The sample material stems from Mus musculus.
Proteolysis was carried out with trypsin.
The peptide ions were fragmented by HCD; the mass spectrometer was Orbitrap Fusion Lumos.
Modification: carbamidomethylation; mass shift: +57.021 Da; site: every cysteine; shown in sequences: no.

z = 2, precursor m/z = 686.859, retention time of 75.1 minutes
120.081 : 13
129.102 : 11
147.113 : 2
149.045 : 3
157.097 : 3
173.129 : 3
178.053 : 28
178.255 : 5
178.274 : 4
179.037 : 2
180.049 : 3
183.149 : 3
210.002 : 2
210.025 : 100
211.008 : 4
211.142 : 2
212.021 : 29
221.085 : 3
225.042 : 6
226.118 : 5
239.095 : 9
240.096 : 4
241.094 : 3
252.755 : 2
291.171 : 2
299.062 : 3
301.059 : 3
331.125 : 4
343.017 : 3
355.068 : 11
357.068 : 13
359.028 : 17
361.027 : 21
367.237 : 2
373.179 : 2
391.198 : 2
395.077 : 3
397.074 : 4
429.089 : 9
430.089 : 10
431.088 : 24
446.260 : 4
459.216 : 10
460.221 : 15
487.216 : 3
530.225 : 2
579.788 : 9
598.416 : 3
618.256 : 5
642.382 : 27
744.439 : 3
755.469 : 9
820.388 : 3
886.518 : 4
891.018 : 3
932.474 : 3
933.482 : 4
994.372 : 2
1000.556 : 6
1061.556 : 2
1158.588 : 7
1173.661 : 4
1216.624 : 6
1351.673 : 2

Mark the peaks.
{"y1": 147.11, "y4": 446.26, "y6": 642.38, "y7": 755.47, "y8": 886.52, "y9": 1000.56, "y11": 1216.62, "b1": 157.10, "b4": 487.22, "b5": 618.26, "b2-H2O": 226.12, "a1": 129.10}

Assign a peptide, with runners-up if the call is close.
1. [+43.0058]-ISENMIPVVAEK (0.90)

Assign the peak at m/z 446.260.
The peak at m/z 446.260 belongs to y4, i.e. the last 4 residues (VAEK), charge 1+.

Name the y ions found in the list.
y1, y4, y6, y7, y8, y9 and y11.